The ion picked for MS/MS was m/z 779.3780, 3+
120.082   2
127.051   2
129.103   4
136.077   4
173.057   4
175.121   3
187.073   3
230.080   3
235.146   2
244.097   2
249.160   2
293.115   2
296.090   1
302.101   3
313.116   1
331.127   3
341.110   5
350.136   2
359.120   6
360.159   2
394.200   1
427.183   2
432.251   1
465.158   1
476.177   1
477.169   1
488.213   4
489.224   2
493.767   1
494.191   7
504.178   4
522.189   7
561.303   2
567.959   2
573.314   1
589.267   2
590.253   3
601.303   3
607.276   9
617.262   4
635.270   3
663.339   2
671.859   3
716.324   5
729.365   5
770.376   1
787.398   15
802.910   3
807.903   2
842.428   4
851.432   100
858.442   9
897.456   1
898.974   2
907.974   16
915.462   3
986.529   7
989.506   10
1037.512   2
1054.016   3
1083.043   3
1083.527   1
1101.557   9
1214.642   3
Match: GN[+0.9840]GEYIPFDQIDKAPEEKER
Confidence in the match: 95%
Mods: deamidation on N2; Calculated mass: 2335.0968 Da; Precursor error: +6.6 ppm; Share of listed intensity explained: 88%; Protein: Elongation factor Tu (tuf, A0A4P6HN18); Residues: 40-59; Order not shown by the fragments: G1-N2, P15-E16, K18-E19
Fragment assignments:
y1 175.121
y3 432.251
y4 561.303
y6 787.398
y6^2+ 394.200
y7 858.442
y8 986.529
y8^2+ 493.767
y9 1101.557
y10 1214.642
y11^2+ 671.859
y12^2+ 729.365
y13^2+ 802.910
y14^2+ 851.432
y15^2+ 907.974
y16^2+ 989.506
y17^2+ 1054.016
b2 173.057
b3 230.080
b4 359.120
b5 522.189
b6 635.270
y6-NH3 770.376
y9-H2O 1083.527
y11-NH3^2+ 663.339
y14-H2O^2+ 842.428
y15-H2O^2+ 898.974
b4-H2O 341.110
b5-H2O 504.178
b6-H2O 617.262
a4 331.127
a5 494.191
a6 607.276
GE internal 187.073
EY internal 293.115
N[+0.9840]GE internal 302.101
GEY internal 350.136
PFD internal 360.159
APEE internal 427.183
PFDQ internal 488.213
PFDQI internal 601.303
PFDQID internal 716.324
Imm-F 120.082
Imm-Y 136.077

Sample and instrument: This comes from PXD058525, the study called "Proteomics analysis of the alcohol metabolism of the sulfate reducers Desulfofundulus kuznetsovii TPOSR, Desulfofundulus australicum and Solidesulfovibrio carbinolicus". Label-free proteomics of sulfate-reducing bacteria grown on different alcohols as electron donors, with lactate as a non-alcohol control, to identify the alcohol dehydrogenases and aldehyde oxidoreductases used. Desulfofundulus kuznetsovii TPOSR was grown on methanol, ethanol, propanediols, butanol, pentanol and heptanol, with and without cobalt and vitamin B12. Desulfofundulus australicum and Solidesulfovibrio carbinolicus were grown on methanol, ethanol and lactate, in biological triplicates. Sample conditions: material: cells; genotype: wild type; treatment: electron donor: ethanol; dose: 20 mM; medium: sulfate basal medium with cobalt and vitamin B12; time: mid-exponential phase. The enzyme used for digestion was trypsin. Fragmentation: HCD; instrument: Orbitrap Exploris 480.